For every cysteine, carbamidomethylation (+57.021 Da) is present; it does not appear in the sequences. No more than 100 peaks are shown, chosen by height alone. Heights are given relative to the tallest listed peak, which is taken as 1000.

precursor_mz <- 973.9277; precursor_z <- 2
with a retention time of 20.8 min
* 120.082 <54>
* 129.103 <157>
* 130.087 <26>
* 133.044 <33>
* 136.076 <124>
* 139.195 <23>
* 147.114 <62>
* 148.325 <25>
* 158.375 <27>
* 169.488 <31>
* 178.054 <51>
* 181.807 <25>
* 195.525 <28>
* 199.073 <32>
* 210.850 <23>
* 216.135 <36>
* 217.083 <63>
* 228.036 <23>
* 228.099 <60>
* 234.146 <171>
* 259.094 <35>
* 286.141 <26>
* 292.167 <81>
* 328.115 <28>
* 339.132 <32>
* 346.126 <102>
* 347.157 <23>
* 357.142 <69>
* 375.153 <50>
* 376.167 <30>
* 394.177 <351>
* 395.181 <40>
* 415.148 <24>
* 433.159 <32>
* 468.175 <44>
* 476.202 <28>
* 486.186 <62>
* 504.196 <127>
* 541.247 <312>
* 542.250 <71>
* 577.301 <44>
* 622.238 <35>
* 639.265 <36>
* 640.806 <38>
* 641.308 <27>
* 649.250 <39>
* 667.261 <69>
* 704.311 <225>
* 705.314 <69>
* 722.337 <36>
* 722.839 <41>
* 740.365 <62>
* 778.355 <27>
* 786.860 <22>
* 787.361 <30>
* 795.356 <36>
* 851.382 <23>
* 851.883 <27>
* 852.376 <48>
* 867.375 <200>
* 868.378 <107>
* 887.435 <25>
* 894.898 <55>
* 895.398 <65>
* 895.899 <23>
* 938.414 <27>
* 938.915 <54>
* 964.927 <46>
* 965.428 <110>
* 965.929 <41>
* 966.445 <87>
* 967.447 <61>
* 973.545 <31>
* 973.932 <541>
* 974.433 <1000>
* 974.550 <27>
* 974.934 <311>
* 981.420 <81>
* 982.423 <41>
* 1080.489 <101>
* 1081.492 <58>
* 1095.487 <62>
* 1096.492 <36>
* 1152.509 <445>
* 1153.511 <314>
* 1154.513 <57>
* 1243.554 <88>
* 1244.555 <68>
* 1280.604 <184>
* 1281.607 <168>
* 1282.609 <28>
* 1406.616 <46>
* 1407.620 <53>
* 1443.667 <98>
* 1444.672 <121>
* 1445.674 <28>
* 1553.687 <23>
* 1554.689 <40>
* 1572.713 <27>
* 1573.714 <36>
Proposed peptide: ASSEEYKGEVYYFCSK (confident)
Modifications: only the fixed ones
Monoisotopic mass: 1945.8404 Da
Precursor mass error: +0.2 ppm
Intensity explained: 91%
Cleavages seen: 15 of 15
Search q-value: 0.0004
Precursor neutral mass: 1945.841 Da
Order not shown by the fragments: none
Labelled peaks: 120.082 [immonium F], 129.103 [y1-H2O], 130.087 [y1-NH3], 133.044 [immonium C(cam)], 136.076 [immonium Y], 147.114 [y1], 199.073 [internal SE-H2O], 216.135 [y2-H2O], 217.083 [internal SE], 228.099 [b3-H2O], 234.146 [y2], 259.094 [internal EE], 286.141 [internal GEV], 292.167 [internal YK], 328.115 [internal SEE-H2O], 346.126 [internal SEE], 347.157 [a4], 357.142 [b4-H2O], 375.153 [b4], 376.167 [y3-H2O], 394.177 [y3], 395.181 [y3 M+1], 433.159 [internal SSEE], 476.202 [a5], 486.186 [b5-H2O], 504.196 [b5], 541.247 [y4], 542.250 [y4 M+1], 639.265 [a6], 640.806 [y10 2+], 641.308 [y10 2+ M+1], 649.250 [b6-H2O], 667.261 [b6], 704.311 [y5], 705.314 [y5 M+1], 722.337 [y11 2+], 722.839 [y11 2+ M+1], 786.860 [y12 2+], 787.361 [y12 2+ M+1], 795.356 [b7], 851.382 [y13 2+], 851.883 [y13 2+ M+1], 852.376 [b8], 867.375 [y6], 868.378 [y6 M+1], 894.898 [y14 2+], 895.398 [y14 2+ M+1], 895.899 [y14 2+ M+2], 938.414 [y15 2+], 938.915 [y15 2+ M+1], 964.927 [precursor-H2O 2+], 966.445 [y7], 967.447 [y7 M+1], 973.932 [precursor 2+], 974.433 [precursor 2+ M+1], 974.934 [precursor 2+ M+2], 981.420 [b9], 982.423 [b9 M+1], 1080.489 [b10], 1081.492 [b10 M+1], 1095.487 [y8], 1096.492 [y8 M+1], 1152.509 [y9], 1153.511 [y9 M+1], 1154.513 [y9 M+2], 1243.554 [b11], 1244.555 [b11 M+1], 1280.604 [y10], 1281.607 [y10 M+1], 1282.609 [y10 M+2], 1406.616 [b12], 1407.620 [b12 M+1], 1443.667 [y11], 1444.672 [y11 M+1], 1445.674 [y11 M+2], 1553.687 [b13], 1554.689 [y12-H2O], 1572.713 [y12], 1573.714 [y12 M+1]

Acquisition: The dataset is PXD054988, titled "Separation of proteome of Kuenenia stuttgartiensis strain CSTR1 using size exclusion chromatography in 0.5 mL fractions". Source organism: Candidatus Kuenenia stuttgartensis. Conditions of this sample: run type: fraction series; strain: CSTR1; material: cell extract; extract: size exclusion fraction F18 (0.5 mL); fraction: F18. The digestion used trypsin. The spectra come from Orbitrap Fusion, and fragmentation was by HCD.